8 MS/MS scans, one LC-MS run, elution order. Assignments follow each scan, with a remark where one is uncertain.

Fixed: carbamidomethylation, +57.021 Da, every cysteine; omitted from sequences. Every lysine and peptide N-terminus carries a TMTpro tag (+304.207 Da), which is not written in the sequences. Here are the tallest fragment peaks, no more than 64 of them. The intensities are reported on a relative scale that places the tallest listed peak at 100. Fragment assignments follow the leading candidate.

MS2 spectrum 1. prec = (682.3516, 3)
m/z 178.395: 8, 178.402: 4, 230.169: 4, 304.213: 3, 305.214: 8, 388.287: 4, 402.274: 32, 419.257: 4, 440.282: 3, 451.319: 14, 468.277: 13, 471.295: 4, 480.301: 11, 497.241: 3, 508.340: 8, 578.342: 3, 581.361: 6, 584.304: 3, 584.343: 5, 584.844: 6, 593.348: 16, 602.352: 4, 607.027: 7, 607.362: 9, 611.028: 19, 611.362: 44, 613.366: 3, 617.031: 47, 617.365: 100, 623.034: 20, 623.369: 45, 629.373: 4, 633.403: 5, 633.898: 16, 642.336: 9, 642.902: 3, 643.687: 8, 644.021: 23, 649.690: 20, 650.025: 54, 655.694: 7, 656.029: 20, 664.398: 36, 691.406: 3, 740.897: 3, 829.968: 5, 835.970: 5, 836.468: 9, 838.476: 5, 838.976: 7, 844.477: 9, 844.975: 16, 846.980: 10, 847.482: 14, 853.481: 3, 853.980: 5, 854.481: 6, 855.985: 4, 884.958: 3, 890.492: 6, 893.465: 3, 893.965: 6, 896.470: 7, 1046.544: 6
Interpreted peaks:
mz,ion
451.319,y1 +K
304.213,y2++ +R
402.274,y4++ +PV
642.336,y8++
468.277,b1 +Y
581.361,b2 +I
480.301,y6-H3PO4++
593.348,y8-H3PO4++
664.398,b3-H3PO4
890.492,b5-H3PO4
440.282,a1
649.690,prec-H3PO4+++
305.214,intact tag
Candidate: YIT(+79.97)PESS(+79.97)PVRK (medium); else YIT(+79.97)PES(+79.97)SPVRK (very low)
Measured neutral mass: 2044.033 Da

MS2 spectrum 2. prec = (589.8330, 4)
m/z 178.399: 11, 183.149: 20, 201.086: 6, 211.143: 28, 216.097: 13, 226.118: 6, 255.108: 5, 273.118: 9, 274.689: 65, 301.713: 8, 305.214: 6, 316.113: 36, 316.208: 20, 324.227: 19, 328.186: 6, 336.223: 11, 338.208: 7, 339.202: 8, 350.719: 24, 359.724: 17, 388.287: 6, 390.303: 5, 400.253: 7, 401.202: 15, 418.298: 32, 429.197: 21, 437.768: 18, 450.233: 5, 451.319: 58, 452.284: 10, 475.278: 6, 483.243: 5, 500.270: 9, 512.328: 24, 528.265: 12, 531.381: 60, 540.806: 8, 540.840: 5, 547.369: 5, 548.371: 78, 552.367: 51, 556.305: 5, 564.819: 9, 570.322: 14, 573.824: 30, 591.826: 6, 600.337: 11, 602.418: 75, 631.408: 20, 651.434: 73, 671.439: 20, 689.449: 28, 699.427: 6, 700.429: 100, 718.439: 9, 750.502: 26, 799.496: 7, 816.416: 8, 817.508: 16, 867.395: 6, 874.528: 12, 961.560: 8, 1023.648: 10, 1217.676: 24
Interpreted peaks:
mz,ion
451.319,y1 +K
548.371,y2 +P
274.689,y2++
816.416,y4 +ST(+79.97)
570.322,y7++ +PLL
418.298,b1 +L
531.381,b2 +L
602.418,b3 +A
689.449,b4 +S
817.508,b5 +Q
874.528,b6 +G
961.560,b7 +S
1217.676,b10 +QGA
631.408,y3-H3PO4
316.208,y3-H3PO4++
718.439,y4-H3PO4
359.724,y4-H3PO4++
671.439,b4-H2O
799.496,b5-H2O
390.303,a1
183.149,PL-CO internal
211.143,PL internal
216.097,SQ internal
226.118,GAP internal
255.108,SQG-H2O internal
273.118,SQG internal
324.227,PLL internal
339.202,GAPL internal
305.214,intact tag
Candidate: LLASQGSQGAPLLST(+79.97)PK (high)
Formula: C89[13C]14H177N22[15N]4O33P | Calculated mass: 2355.3060 Da | Bonds covered: 11 of 16 | Measured neutral mass: 2355.303 Da

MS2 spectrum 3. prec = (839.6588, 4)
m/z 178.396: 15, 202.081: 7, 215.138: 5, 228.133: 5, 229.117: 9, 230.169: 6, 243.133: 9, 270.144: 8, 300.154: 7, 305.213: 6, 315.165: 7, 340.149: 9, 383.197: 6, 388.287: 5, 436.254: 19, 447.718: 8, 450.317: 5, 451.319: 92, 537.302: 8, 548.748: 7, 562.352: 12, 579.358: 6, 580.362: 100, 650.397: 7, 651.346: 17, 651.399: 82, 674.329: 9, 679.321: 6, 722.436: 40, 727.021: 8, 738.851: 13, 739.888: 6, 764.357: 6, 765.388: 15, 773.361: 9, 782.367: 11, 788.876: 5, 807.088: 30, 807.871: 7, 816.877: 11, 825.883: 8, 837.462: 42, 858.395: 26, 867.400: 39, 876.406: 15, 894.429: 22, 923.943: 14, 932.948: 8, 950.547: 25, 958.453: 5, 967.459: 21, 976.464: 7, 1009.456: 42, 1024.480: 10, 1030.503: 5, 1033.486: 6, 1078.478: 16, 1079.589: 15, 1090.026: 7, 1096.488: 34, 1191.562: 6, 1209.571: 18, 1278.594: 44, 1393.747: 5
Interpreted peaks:
mz,ion
451.319,y1 +K
580.362,y2 +E
651.399,y3 +A
722.436,y4 +A
837.462,y5 +D
950.547,y6 +L
1079.589,y7 +E
1393.747,y10 +SNL
436.254,b1 +M
537.302,b2 +T
651.346,b3 +N
765.388,b4 +N
894.429,b5 +E
1009.456,b6 +D
1096.488,b7 +S
1209.571,b8 +L
562.352,y2-H2O
1078.478,b7-H2O
1191.562,b8-H2O
1278.594,b9-H3PO4
202.081,SN internal
215.138,TL internal
228.133,NL internal
229.117,LD internal
243.133,LE internal
300.154,LDA internal
315.165,LSN internal
305.213,intact tag
Candidate: MTNNEDSLS(+79.97)PTSSTLSNLELDAAEK (fairly high); else MTNNEDSLSPT(+79.97)SSTLSNLELDAAEK (very low); else MTNNEDSLSPTS(+79.97)STLSNLELDAAEK (very low)
Formula: C124[13C]14H230N31[15N]4O56PS | Calculated mass: 3354.6035 Da | Bonds covered: 16 of 24 | Measured neutral mass: 3354.606 Da

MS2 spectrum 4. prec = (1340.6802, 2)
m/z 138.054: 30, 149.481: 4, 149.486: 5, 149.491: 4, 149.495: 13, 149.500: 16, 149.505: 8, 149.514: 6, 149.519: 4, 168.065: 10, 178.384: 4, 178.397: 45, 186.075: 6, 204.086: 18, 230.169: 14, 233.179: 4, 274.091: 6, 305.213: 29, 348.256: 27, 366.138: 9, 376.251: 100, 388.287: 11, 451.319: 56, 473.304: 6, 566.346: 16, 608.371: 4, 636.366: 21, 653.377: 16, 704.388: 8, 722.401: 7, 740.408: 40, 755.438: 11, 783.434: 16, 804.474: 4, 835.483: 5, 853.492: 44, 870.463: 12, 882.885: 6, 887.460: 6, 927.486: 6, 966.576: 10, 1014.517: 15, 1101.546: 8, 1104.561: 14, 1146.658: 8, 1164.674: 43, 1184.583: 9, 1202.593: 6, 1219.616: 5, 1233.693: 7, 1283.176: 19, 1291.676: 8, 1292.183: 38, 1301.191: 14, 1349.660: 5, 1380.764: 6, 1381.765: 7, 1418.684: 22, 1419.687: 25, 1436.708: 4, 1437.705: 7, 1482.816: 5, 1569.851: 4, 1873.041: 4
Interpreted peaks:
mz,ion
451.319,y1 +K
566.346,y2 +D
653.377,y3 +S
740.408,y4 +S
853.492,y5 +L
966.576,y6 +I
1164.674,y8 +PT
376.251,b1 +A
473.304,b2 +P
636.366,b3 +Y
783.434,b4 +F
870.463,b5 +S
927.486,b6 +G
1014.517,b7 +S
1101.546,b8 +S
1202.593,b9 +T
1349.660,b10 +F
722.401,y4-H2O
835.483,y5-H2O
1146.658,y8-H2O
1233.693,y9-H3PO4
1380.764,y10-H3PO4
1184.583,b9-H2O
1418.684,b11-H3PO4
348.256,a1
608.371,a3
755.438,a4
1291.676,prec-H3PO4++
305.213,intact tag
1381.765,y10-H3PO4 M+1
1419.687,b11-H3PO4 M+1
Candidate: APYFSGSSTFS(+79.97)PTILSSDK (high)
Formula: C106[13C]14H185N22[15N]4O40P | Calculated mass: 2679.3330 Da | Bonds covered: 17 of 18 | Measured neutral mass: 2679.346 Da

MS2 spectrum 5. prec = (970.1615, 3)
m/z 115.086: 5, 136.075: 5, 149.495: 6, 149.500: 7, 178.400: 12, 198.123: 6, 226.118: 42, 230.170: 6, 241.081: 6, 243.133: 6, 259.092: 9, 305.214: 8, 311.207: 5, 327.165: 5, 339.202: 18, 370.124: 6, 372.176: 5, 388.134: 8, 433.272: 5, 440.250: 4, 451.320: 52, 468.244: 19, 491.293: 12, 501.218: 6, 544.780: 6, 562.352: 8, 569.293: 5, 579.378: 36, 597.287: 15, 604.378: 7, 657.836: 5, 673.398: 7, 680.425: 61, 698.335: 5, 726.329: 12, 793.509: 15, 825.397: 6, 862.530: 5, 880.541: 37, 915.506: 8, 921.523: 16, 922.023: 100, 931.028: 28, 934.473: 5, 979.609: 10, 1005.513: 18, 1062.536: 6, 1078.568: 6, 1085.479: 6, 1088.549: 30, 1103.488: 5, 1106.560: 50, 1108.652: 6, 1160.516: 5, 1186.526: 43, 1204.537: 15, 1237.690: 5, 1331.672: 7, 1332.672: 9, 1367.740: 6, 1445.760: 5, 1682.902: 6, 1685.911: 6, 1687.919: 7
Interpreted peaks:
mz,ion
451.320,y1 +K
579.378,y2 +Q
680.425,y3 +T
793.509,y4 +L
880.541,y5 +S
979.609,y6 +V
1108.652,y7 +E
1237.690,y8 +E
491.293,b1 +W
604.378,b2 +L
1103.488,b6
1204.537,b7 +T
562.352,y2-NH3
862.530,y5-H2O
1687.919,y12-NH3
673.398,b3-H3PO4
934.473,b5-H3PO4
1005.513,b6-H3PO4
1085.479,b6-H2O
1106.560,b7-H3PO4
1186.526,b7-H2O
1331.672,b9-H3PO4
198.123,PQ-CO internal
226.118,PQ internal
241.081,EE-H2O internal
243.133,IE internal
259.092,EE internal
327.165,TPQ internal
339.202,PQI internal
370.124,EEE-H2O internal
372.176,IEE internal
388.134,EEE internal
440.250,TPQI internal
468.244,PQIE internal
501.218,IEEE internal
597.287,PQIEE internal
726.329,PQIEEE internal
305.214,intact tag
1332.672,b9-H3PO4 M+1
Candidate: WLS(+79.97)CTATPQIEEEVSLTQK (fairly high)
Formula: C112[13C]14H205N26[15N]4O43PS | Calculated mass: 2907.4586 Da | Bonds covered: 12 of 18 | Measured neutral mass: 2907.463 Da

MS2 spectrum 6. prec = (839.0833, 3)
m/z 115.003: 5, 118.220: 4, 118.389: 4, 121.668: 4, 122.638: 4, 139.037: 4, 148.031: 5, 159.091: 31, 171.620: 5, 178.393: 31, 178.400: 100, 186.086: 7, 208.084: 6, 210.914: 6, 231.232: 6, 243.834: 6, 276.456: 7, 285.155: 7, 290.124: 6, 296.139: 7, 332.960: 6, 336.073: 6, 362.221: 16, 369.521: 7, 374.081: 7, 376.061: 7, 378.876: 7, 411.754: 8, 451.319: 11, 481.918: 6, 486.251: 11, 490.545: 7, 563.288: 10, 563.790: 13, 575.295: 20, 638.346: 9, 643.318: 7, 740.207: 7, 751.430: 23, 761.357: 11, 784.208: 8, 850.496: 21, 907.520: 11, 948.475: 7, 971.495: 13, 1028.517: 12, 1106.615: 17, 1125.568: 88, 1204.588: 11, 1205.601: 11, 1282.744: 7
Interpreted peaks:
mz,ion
575.295,y5
761.357,y7 +AD
971.495,y9 +PL
486.251,y9++
1028.517,y10 +G
1125.568,y11 +P
563.288,y11++
948.475,b5
1204.588,b8 +GQA
638.346,b3-H3PO4
751.430,b4-H3PO4
850.496,b5-H3PO4
907.520,b6-H3PO4
1106.615,b8-H3PO4
186.086,GQ internal
285.155,VGQ internal
159.091,immonium W
563.790,y11++ M+1
1205.601,b8 M+1
Candidate: TYS(+79.97)LVGQAWPGPLADMAPTR (medium); else T(+79.97)YSLVGQAWPGPLADMAPTR (very low)
Measured neutral mass: 2514.228 Da

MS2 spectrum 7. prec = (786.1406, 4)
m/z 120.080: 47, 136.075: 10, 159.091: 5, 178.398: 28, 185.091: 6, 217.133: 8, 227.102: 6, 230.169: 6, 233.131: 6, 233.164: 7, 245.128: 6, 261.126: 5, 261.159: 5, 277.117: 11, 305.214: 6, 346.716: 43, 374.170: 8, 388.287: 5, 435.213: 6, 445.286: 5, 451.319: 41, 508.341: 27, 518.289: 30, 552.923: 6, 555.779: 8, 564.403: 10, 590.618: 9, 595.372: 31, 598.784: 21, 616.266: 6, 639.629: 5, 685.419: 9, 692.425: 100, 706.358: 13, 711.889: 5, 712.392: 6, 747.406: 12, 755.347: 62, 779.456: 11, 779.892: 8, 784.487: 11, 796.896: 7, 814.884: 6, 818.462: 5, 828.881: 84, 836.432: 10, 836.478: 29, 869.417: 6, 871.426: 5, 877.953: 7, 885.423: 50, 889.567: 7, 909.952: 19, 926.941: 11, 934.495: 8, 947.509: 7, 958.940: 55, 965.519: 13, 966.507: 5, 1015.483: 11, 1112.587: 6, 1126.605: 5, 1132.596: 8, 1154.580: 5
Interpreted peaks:
mz,ion
451.319,y1 +K
508.341,y2 +G
595.372,y3 +S
692.425,y4 +P
346.716,y4++
779.456,y5 +S
836.478,y6 +G
965.519,y7 +E
1112.587,y8 +F
616.266,b3 +SGS(+79.97)
869.417,b5 +PR
435.213,b5++
598.784,b8++ +PTE
755.347,b11++ +PTD
828.881,b12++ +F
885.423,b13++ +L
958.940,b14++ +M(+15.99)
1015.483,b15++ +L
818.462,y6-H2O
947.509,y7-H2O
518.289,b3-H3PO4
706.358,b11-H3PO4++
779.892,b12-H3PO4++
836.432,b13-H3PO4++
909.952,b14-H3PO4++
185.091,SP internal
227.102,EP internal
233.131,LM(+15.99)-CO internal
233.164,FL-CO internal
261.126,LM(+15.99) internal
261.159,FL internal
277.117,FE internal
120.080,immonium F
305.214,intact tag
Candidate: SGS(+79.97)PRPTEPTDFLM(+15.99)LFEGSPSGK (medium); else S(+79.97)GSPRPTEPTDFLM(+15.99)LFEGSPSGK (very low)
Measured neutral mass: 3140.533 Da

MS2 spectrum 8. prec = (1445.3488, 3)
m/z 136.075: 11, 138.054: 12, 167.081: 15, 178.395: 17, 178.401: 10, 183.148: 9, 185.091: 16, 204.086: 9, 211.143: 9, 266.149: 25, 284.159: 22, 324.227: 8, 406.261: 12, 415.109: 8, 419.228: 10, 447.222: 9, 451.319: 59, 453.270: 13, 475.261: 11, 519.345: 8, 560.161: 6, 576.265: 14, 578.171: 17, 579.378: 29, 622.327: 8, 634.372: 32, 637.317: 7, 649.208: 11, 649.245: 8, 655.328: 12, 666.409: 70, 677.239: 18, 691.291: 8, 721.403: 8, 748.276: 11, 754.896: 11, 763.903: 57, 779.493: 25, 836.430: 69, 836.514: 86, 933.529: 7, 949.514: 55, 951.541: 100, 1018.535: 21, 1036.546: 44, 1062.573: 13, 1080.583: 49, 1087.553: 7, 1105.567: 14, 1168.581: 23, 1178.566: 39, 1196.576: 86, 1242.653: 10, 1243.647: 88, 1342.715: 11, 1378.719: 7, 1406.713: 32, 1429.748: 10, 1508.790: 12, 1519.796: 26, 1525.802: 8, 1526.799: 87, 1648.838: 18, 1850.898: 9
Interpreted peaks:
mz,ion
451.319,y1 +K
579.378,y2 +Q
666.409,y3 +S
779.493,y4 +L
836.514,y5 +G
1242.653,y8 +YEN
1525.802,y11 +PSV
406.261,b1 +T
519.345,b2 +L
634.372,b3 +D
721.403,b4 +S
836.430,b5 +D
949.514,b6 +I
1036.546,b7 +S
1196.576,b8 +C
1406.713,b10 +PL
1519.796,b11 +L
1648.838,b12 +E
1850.898,b14 +SD
933.529,y6-NH3
1062.573,y7-NH3
1508.790,y11-NH3
754.896,y11-NH3++
1018.535,b7-H2O
1178.566,b8-H2O
1168.581,a8
1378.719,a10
167.081,PS-H2O internal
183.148,PL-CO internal
185.091,PS internal
211.143,PL internal
266.149,VPS-H2O internal
284.159,VPS internal
324.227,PLL internal
447.222,PSVY internal
453.270,PLLE internal
576.265,PSVYE internal
655.328,PLLESD internal
136.075,immonium Y
Candidate: TLDSDISCPLLESDLAYS(+79.97)DDDVPSVYENGLSQK (medium); else TLDSDISCPLLESDLAY(+79.97)SDDDVPSVYENGLSQK (very low); else TLDSDISCPLLESDLAYSDDDVPS(+79.97)VYENGLSQK (very low); else TLDSDISCPLLES(+79.97)DLAYSDDDVPSVYENGLSQK (very low)
Measured neutral mass: 4333.025 Da

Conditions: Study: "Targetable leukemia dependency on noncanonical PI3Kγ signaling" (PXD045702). Sample organism: Homo sapiens. Protease used: trypsin. Instrument and fragmentation method: Orbitrap Fusion Lumos, HCD.